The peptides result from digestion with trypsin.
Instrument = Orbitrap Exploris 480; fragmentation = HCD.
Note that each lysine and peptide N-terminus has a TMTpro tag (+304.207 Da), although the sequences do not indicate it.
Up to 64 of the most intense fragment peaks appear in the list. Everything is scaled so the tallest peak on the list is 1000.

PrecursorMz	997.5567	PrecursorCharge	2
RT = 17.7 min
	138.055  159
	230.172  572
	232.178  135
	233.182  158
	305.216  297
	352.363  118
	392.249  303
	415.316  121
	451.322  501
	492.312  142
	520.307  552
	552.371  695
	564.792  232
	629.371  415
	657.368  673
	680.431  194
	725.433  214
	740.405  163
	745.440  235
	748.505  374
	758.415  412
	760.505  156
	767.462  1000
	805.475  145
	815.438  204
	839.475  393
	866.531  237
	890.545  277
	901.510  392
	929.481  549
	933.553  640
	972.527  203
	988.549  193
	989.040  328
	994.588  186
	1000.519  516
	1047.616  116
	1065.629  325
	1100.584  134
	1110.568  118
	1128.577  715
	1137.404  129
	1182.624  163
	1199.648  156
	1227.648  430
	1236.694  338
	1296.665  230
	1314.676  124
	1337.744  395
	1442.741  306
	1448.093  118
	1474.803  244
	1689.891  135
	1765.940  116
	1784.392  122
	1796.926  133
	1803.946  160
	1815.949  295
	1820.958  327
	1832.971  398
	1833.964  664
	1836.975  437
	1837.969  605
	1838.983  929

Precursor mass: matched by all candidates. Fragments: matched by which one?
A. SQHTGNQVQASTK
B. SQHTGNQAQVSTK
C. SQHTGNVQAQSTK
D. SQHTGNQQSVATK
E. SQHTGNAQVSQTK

SQHTGNAQVSQTK, choice E. b and y ions matched in the spectrum: 13 for A, 16 for B, 15 for C, 13 for D and 22 for E.

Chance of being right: 0.99
Peak assignments: 451.322 (y1), 552.371 (y2), 680.431 (y3), 767.462 (y4), 866.531 (y5), 994.588 (y6), 1065.629 (y7), 1236.694 (y9), 1337.744 (y10), 1474.803 (y11), 392.249 (b1), 520.307 (b2), 657.368 (b3), 758.415 (b4), 815.438 (b5), 929.481 (b6), 1000.519 (b7), 1128.577 (b8), 564.792 (b8++), 1227.648 (b9), 1314.676 (b10), 1442.741 (b11), 1047.616 (y7-H2O), 740.405 (b4-H2O), 1110.568 (b8-H2O), 1296.665 (b10-H2O), 492.312 (a2), 629.371 (a3), 972.527 (a7), 1100.584 (a8), 1199.648 (a9), 988.549 (prec-H2O++), 989.040 (prec-NH3++), 305.216 (intact tag)